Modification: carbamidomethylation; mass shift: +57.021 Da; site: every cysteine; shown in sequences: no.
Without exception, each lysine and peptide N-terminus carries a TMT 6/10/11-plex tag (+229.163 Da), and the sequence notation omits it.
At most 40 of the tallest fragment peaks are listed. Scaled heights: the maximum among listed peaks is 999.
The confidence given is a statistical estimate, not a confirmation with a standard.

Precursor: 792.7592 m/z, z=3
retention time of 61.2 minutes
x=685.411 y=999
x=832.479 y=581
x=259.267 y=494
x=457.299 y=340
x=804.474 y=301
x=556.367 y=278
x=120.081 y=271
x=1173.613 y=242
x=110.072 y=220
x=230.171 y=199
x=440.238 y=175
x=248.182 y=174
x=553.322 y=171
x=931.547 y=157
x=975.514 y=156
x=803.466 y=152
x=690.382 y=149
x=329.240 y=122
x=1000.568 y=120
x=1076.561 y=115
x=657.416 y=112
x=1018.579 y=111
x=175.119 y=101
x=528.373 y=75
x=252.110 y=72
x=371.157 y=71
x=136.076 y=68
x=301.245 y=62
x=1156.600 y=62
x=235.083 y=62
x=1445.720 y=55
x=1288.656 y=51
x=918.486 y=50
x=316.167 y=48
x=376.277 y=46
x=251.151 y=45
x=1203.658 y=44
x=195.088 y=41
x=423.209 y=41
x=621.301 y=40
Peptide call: VQVEFVSANPTGDLHLGHAR - 99%
Mods: only the fixed ones
Calculated mass: 2375.2549 Da
Explained intensity: 79%
Bonds covered: 16 of 19
Source protein: Arginine--tRNA ligase (argS, P46906)
Position in protein: 125-144
Species: Bacillus subtilis
Measured neutral mass: 2375.256 Da
Order not fixed by the main ion series: A8-N9, G17-A19
Peak assignments:
- 685.411: b4
- 832.479: b5
- 457.299: b2
- 556.367: b3
- 120.081: imm(F)
- 1173.613: y11
- 110.072: imm(H)
- 230.171: cleaved tag
- 440.238: y4
- 553.322: y5
- 931.547: b6
- 975.514: y9
- 803.466: y7
- 690.382: y6
- 329.240: b1
- 1000.568: b7-H2O
- 1076.561: y10
- 657.416: a4
- 1018.579: b7
- 175.119: y1
- 528.373: a3
- 371.157: internal PTGD
- 301.245: a1
- 1445.720: y14
- 918.486: y8
- 251.151: internal LH
- 1203.658: b9
- 195.088: internal GH
- 423.209: y4-NH3
- 621.301: internal PTGDLH

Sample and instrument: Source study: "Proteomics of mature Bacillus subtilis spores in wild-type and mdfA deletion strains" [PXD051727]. Species: Bacillus subtilis PY79. Recorded for this sample: strain: PY79; material: mature spores; extract: high pH reversed-phase peptide fraction; fraction: 4. enzyme=trypsin. The measurements were made on Orbitrap Fusion.